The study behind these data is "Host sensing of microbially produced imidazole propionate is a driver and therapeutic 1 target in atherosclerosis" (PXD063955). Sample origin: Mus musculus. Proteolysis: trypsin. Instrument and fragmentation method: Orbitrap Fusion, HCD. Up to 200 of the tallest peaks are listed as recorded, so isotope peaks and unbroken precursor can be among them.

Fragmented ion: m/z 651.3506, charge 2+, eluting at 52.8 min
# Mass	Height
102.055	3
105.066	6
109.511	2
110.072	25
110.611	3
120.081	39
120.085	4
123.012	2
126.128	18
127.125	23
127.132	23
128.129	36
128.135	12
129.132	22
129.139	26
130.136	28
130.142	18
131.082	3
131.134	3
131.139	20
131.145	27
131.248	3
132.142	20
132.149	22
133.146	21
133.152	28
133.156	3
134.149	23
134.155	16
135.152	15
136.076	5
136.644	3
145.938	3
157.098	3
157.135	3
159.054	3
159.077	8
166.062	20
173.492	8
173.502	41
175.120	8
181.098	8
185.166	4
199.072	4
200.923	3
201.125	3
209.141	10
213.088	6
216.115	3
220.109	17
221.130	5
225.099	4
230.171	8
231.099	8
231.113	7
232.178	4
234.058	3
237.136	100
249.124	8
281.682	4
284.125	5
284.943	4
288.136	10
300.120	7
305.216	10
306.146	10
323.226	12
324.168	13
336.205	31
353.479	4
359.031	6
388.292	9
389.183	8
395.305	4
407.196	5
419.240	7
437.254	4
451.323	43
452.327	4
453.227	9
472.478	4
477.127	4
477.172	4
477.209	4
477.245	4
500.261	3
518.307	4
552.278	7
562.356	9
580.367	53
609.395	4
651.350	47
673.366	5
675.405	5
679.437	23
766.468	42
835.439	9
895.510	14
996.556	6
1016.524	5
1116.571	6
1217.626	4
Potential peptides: {"TGFTESVEK[TMTpro]": 0.99}
Modifications: a TMTpro tag on K9 | Molecular formula: C51[13C]7H93N11[15N]2O20 | Theoretical neutral mass: 1300.6835 Da | Matched intensity: 58% | Organism: Mus musculus | Observed mass: 1300.687 Da
Fragment assignments:
* 102.055 = imm. E
* 120.081 = imm. F
* 126.128 = reporter
* 127.125 = reporter
* 127.132 = reporter
* 128.129 = reporter
* 128.135 = reporter
* 129.132 = reporter
* 129.139 = reporter
* 130.136 = reporter
* 130.142 = reporter
* 131.134 = reporter
* 131.139 = reporter
* 131.145 = reporter
* 132.142 = reporter
* 132.149 = reporter
* 133.146 = reporter
* 133.152 = reporter
* 133.156 = reporter
* 134.149 = reporter
* 134.155 = reporter
* 135.152 = reporter
* 159.077 = b2+
* 288.136 = b3-H2O+
* 305.216 = whole tag
* 306.146 = b3+
* 389.183 = b4-H2O+
* 407.196 = b4+
* 451.323 = y1+
* 452.327 = y1+ M+1
* 562.356 = y2-H2O+
* 580.367 = y2+
* 651.350 = prec++
* 679.437 = y3+
* 766.468 = y4+
* 895.510 = y5+
* 996.556 = y6+